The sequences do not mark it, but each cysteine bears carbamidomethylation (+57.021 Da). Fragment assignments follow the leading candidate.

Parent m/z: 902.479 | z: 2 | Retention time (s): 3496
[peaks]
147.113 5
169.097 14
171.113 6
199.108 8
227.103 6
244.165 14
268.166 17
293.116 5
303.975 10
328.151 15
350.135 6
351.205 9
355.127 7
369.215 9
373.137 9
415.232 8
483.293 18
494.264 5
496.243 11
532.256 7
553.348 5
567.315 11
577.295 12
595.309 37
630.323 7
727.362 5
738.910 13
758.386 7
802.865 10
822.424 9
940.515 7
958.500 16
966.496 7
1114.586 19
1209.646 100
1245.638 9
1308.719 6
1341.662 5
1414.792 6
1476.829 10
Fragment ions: y1 147.113, y2 244.165, y5 483.293, y9 940.515, y12 1209.646, y13 1308.719, y15++ 738.910, b2 199.108, b3 328.151, b5 496.243, b6 595.309, y4-NH3 369.215, b6-H2O 577.295, a2 171.113, a6 567.315, PA internal 169.097, PE internal 227.103, PAV internal 268.166, PEPAV internal 494.264
Proposed peptide: TPEPAVPTASELQPAAPK
Certainty: very likely
PTMs: none; Matched intensity: 64%; Cleavages seen: 8 of 17; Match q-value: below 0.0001; Source protein: Mediator of DNA damage checkpoint protein 1 (MDC1, E1BI26); Position in protein: 1245-1262; Species: Bos taurus; Observed mass: 1802.943 Da; Residues the ladder does not order: T1-P2, P4-A5, P7-A9, S10-Q13, P14-A16
Probably co-isolated: EDQWMGVTVQSQGPGGK, charge 2, m/z 902.42; its peaks: b3 373.137, y5 415.232, y7 630.323, y10 958.500, y12 1114.586

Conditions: The sample is from Bos taurus. Digestion of the proteins employed trypsin. Measured on Q Exactive (HCD).